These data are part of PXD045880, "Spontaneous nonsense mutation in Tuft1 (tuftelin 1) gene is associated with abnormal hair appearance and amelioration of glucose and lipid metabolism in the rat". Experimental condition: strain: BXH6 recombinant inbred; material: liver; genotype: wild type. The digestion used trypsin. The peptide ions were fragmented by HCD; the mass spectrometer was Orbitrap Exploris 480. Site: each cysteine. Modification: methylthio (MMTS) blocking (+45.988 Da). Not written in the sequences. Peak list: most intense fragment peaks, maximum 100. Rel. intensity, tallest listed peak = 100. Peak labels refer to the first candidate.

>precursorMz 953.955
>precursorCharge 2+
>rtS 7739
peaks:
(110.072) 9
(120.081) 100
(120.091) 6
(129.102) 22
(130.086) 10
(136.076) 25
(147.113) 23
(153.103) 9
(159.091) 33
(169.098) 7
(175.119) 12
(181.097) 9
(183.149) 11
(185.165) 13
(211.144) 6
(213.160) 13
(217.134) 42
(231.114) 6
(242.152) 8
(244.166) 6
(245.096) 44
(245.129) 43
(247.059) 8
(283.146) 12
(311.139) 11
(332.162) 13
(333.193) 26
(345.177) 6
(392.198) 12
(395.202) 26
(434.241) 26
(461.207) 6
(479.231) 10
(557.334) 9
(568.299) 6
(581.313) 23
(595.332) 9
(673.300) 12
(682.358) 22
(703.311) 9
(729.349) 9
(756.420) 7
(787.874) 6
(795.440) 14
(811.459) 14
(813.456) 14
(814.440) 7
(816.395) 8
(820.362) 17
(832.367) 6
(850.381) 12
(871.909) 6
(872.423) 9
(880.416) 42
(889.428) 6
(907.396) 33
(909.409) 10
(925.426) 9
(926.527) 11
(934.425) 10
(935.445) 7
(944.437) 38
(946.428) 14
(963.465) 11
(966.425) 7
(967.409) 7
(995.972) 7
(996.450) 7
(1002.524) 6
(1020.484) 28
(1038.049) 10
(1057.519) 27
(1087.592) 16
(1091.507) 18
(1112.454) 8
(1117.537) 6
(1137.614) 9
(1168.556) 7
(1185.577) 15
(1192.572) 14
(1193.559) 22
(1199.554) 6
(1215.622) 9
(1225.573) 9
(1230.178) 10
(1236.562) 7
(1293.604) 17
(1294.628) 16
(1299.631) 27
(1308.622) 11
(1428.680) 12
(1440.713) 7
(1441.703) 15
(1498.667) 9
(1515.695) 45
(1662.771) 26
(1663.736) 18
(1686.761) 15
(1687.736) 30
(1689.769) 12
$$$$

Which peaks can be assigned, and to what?
147.11  y1
333.19  y2
434.24  y3
581.31  y4
682.36  y5
795.44  y6
944.44  y7
1057.52  y8
1185.58  y9
1299.63  y10
1428.68  y11
1515.70  y12
1662.77  y13
880.42  y14²⁺
245.13  b2
392.20  b3
479.23  b4
850.38  b7
963.47  b8
1112.45  b9
129.10  y1-H2O
130.09  y1-NH3
1168.56  y9-NH3
1498.67  y12-NH3
871.91  y14-NH3²⁺
832.37  b7-H2O
946.43  b8-NH3
217.13  a2
242.15  internal QI
332.16  internal PFS
461.21  internal PFSE
703.31  internal PFSENQ
120.08  imm. F
159.09  imm. W

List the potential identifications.
FPFSENQICLTFTWK
Confidence in the match: confident, 99%
Also possible: none

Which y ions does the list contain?
y1, y2, y3, y4, y5, y6, y7, y8, y9, y10, y11, y12, y13 and y14.